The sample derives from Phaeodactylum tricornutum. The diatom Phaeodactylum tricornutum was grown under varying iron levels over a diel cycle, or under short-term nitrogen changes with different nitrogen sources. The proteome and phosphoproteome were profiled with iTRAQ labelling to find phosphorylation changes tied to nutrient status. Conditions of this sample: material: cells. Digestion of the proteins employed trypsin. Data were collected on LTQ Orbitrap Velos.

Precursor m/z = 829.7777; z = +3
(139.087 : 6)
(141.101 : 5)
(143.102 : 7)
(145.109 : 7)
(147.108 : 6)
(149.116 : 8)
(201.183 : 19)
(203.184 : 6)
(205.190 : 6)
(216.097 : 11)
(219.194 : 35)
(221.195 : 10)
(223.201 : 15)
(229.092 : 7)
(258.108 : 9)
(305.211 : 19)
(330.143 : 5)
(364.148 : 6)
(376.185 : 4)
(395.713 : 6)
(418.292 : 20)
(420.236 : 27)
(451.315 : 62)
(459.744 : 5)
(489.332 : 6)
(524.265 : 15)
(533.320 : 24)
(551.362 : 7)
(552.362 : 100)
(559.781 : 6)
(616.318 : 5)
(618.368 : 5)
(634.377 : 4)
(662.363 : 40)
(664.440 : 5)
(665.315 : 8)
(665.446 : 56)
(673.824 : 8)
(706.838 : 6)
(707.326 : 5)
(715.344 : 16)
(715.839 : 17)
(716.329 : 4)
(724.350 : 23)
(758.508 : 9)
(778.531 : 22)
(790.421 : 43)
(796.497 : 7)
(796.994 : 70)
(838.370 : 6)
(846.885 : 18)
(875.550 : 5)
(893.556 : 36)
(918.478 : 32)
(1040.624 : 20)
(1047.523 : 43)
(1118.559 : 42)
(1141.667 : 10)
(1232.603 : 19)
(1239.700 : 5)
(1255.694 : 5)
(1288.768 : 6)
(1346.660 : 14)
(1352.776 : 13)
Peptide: [iTRAQ8plex]-DLEQQEANNTFDLLTK[iTRAQ8plex]
ID confidence: 0.99
Runners-up: none
Mods: an iTRAQ 8-plex tag on the N-terminus and an iTRAQ 8-plex tag on K16
Elemental formula: C94[13C]14H175N27[15N]2O37
Share of listed intensity explained: 58%
Protein: Small ribosomal subunit protein uS2c (rps2, A0T0E0)
Observed mass: 2486.311 Da
Residues whose order the peaks leave open: none
Annotated peaks: int NT = 216.097, int NN = 229.092, int EQ = 258.108, cleaved tag = 305.211, int TFD = 364.148, int FDL = 376.185, b1 = 420.236, y1 = 451.315, b2 = 533.320, y2 = 552.362, b3 = 662.363, y3 = 665.446, y4 = 778.531, b4 = 790.421, y5-18 = 875.550, y5 = 893.556, b5 = 918.478, y6 = 1040.624, b6 = 1047.523, b7 = 1118.559, y7 = 1141.667, b8 = 1232.603